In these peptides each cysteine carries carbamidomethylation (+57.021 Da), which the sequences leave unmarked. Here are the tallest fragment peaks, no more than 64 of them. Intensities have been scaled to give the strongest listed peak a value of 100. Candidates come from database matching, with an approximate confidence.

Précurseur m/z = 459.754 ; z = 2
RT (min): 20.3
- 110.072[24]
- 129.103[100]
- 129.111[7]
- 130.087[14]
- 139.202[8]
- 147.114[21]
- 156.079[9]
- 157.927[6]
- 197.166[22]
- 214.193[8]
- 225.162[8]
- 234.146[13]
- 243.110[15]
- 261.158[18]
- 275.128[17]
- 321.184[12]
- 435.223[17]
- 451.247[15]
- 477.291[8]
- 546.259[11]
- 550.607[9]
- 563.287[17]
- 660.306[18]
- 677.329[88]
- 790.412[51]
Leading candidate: KINQNSSK
Posterior probability: 0.99
Modified residues: none | Chemical formula: C37H67N13O14 | Calculated mass: 917.4930 Da | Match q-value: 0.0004 | Protein: tRNA (guanine(6)-N(2))-methyltransferase THUMP3 (THUMPD3, Q9BV44) | Position in protein: 148-155
Assignments: 129.103 -> y1-H2O+, 677.329 -> y6+, 790.412 -> y7+, 147.114 -> y1+, 660.306 -> y6-NH3+, 435.223 -> y4+, 563.287 -> y5+, 243.110 -> int. NQ, 451.247 -> prec-NH3++, 130.087 -> y1-NH3+, 234.146 -> y2+, 321.184 -> y3+, 546.259 -> y5-NH3+, 214.193 -> a2+, 225.162 -> b2-NH3+

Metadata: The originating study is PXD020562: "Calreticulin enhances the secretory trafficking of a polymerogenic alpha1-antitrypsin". This one is from Homo sapiens. Sample details: strain: Huh7.5; material: hepatoma cells; treatment: transfected with eYFP-ATZ; extract: GFP-Trap pull-down of eYFP-ATZ. Protein cleavage by trypsin. Fragmentation: HCD.